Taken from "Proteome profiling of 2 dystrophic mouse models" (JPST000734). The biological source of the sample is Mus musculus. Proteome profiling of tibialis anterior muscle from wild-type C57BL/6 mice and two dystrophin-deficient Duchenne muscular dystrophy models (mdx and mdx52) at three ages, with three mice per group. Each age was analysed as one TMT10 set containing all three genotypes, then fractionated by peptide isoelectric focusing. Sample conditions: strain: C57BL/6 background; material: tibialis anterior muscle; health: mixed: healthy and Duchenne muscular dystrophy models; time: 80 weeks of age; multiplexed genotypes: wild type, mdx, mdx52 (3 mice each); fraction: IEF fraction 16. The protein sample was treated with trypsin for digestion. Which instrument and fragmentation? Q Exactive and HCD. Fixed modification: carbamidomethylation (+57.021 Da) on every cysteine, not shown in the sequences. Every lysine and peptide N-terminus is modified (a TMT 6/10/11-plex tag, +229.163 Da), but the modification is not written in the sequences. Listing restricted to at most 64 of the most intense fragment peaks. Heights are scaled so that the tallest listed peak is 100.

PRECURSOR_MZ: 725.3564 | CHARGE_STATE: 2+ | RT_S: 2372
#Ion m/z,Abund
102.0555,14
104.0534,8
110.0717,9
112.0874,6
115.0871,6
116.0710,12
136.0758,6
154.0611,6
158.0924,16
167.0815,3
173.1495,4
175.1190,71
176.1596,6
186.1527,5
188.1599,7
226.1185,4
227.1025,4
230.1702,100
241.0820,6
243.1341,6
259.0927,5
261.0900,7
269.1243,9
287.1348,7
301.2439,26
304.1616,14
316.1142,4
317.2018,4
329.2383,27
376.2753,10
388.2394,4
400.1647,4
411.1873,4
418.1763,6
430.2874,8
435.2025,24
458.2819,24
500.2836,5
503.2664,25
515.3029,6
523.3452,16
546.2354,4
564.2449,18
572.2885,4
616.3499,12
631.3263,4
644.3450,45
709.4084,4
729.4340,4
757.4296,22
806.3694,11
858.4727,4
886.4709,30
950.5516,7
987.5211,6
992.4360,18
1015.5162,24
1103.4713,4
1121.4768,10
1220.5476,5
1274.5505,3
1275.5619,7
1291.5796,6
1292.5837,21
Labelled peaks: 175.1190 (y1) | 304.1616 (y2) | 435.2025 (y3) | 564.2449 (y4) | 806.3694 (y6) | 992.4360 (y8) | 1121.4768 (y9) | 329.2383 (b1) | 458.2819 (b2) | 515.3029 (b3) | 644.3450 (b4) | 757.4296 (b5) | 886.4709 (b6) | 1015.5162 (b7) | 158.0924 (y1-NH3) | 287.1348 (y2-NH3) | 418.1763 (y3-NH3) | 546.2354 (y4-H2O) | 1103.4713 (y9-H2O) | 301.2439 (a1) | 430.2874 (a2) | 616.3499 (a4) | 729.4340 (a5) | 858.4727 (a6) | 987.5211 (a7) | 241.0820 (internal-EE-H2O) | 243.1341 (internal-EL) | 259.0927 (internal-EE) | 261.0900 (internal-EM) | 316.1142 (internal-EGE) | 102.0555 (imm(E)) | 104.0534 (imm(M)) | 112.0874 (imm(R-NH3)) | 230.1702 (intact tag)
Assignment: VEGELEEMER
Certainty: almost certain, 99%
Modifications: only the fixed ones | Calculated monoisotopic mass: 1448.7020 Da | Share of listed intensity explained: 73% | Observed mass: 1448.698 Da | Order not fixed by the main ion series: none